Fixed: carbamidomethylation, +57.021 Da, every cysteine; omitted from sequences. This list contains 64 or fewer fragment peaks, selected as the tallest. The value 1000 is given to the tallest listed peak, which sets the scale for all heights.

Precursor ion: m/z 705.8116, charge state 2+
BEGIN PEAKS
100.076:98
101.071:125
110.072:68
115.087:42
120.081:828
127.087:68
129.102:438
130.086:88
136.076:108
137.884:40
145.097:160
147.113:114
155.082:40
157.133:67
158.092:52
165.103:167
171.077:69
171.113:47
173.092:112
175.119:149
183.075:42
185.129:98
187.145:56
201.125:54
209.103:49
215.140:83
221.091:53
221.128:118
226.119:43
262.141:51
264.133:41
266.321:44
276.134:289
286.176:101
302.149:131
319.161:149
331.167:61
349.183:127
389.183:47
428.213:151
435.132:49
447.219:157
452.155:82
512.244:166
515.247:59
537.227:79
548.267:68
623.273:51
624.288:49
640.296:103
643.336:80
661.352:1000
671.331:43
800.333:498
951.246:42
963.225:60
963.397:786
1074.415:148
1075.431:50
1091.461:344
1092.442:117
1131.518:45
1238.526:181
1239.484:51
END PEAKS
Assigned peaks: 175.119: y1, 349.183: y3, 512.244: y4, 800.333: y6, 963.397: y7, 1091.461: y8, 1238.526: y9, 173.092: b2, 158.092: y1-NH3, 623.273: y5-NH3, 537.227: y8-H2O²⁺, 155.082: b2-H2O, 302.149: b3-H2O, 145.097: a2, 276.134: internal FQ, 101.071: imm(Q), 120.081: imm(F), 136.076: imm(Y)
Ranking:
1) ATFQYCQYSSR, 99%
Mods: only the fixed ones; Calculated mass: 1409.6034 Da; Intensity explained: 47%; Bonds covered: 7 of 10; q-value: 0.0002

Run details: The study's record names Anaerostipes caccae and Pseudoramibacter alactolyticus. Enzyme used for proteolysis: trypsin. Data were collected with HCD fragmentation on Q Exactive.